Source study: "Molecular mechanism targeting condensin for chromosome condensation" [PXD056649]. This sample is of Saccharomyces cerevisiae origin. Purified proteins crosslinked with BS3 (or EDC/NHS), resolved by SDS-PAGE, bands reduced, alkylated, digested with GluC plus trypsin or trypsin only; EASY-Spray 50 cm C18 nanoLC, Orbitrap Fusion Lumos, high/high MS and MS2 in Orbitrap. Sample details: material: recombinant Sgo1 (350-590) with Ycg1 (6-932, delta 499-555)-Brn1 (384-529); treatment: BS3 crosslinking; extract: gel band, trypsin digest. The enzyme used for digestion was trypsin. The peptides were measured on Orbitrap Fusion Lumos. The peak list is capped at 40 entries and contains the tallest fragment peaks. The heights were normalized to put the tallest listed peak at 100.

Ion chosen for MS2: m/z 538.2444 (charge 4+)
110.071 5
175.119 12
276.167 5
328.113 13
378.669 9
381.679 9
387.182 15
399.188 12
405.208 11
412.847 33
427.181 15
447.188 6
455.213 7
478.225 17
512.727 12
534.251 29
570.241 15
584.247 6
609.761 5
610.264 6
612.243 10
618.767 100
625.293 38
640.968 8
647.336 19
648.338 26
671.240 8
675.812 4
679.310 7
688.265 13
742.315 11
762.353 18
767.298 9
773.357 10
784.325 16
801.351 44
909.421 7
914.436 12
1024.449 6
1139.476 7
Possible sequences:
1) NDTH[+57.0215]YLLPDDFHFSTDR | 55%
2) ND[+57.0215]THYLLPDDFHFSTDR | 15%
3) anything else | 30%
Too few site-determining ions to place the modification firmly.
Annotation (first sequence):
y10^2+: 618.767
b6: 801.351
y5: 625.293
y10^3+: 412.847
y6: 762.353
y4: 478.225
b6-NH3: 784.325
y9^2+: 570.241
b5: 688.265
int PDD: 328.113
y8^2+: 512.727
b7: 914.436
y1: 175.119
int PDDFH: 612.243
a6: 773.357
y6^2+: 381.679
b5-NH3: 671.240
y15^3+: 640.968
y7: 909.421
y9: 1139.476
y7^2+: 455.213
y16^3+: 679.310
y10-H2O^2+ M+1: 610.264
y8: 1024.449
imm H: 110.071
y10-H2O^2+: 609.761